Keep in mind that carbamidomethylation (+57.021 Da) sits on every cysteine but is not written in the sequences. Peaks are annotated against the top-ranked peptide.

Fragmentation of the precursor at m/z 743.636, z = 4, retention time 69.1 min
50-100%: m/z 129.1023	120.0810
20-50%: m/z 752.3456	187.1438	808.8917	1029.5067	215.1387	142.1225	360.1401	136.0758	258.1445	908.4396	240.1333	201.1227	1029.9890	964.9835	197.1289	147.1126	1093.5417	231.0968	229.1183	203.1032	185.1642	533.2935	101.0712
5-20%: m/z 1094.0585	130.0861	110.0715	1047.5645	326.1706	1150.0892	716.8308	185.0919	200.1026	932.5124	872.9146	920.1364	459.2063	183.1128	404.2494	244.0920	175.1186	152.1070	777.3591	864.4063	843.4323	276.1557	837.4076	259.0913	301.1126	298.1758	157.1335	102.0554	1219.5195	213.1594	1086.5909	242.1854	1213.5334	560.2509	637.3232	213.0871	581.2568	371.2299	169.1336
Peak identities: {"y1": 147.1126, "y2": 276.1557, "y3": 404.2494, "y4": 533.2935, "y6": 777.3591, "y10": 1219.5195, "y12^2": 716.8308, "y13^2": 752.3456, "y14^2": 808.8917, "y15^2": 872.9146, "y16^2": 908.4396, "y17^2": 964.9835, "y18^2": 1029.5067, "y19^2": 1093.5417, "y20^2": 1150.0892, "b2": 215.1387, "y1-H2O": 129.1023, "y1-NH3": 130.0861, "y2-H2O": 258.1445, "y15-NH3^2": 864.4063, "b2-H2O": 197.1289, "b3-H2O": 298.1758, "a2": 187.1438, "TEE internal": 360.1401, "IKE internal": 371.2299, "TEEV internal": 459.2063, "immonium Q": 101.0712, "immonium E": 102.0554}
Rank 1: LTTEEVIKELAQIAGRPTEDEDEKEK
Confidence: 99%
Chemical formula: C126H211N33O49 | Calculated monoisotopic mass: 2970.5033 Da | Intensity explained: 53% | Bonds covered: 16 of 25 | Precursor neutral mass: 2970.515 Da | Residues the ladder does not order: L1-T2, T3-V6, G15-R16, P17-D20, E21-D22

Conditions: This one is from Homo sapiens. Sample conditions: strain: SW480; material: colon carcinoma cells; treatment: KP1537; extract: cytoplasmic fraction; method: shotgun LC-MS/MS, Q Exactive. The enzyme used for digestion was trypsin. Fragmentation by HCD.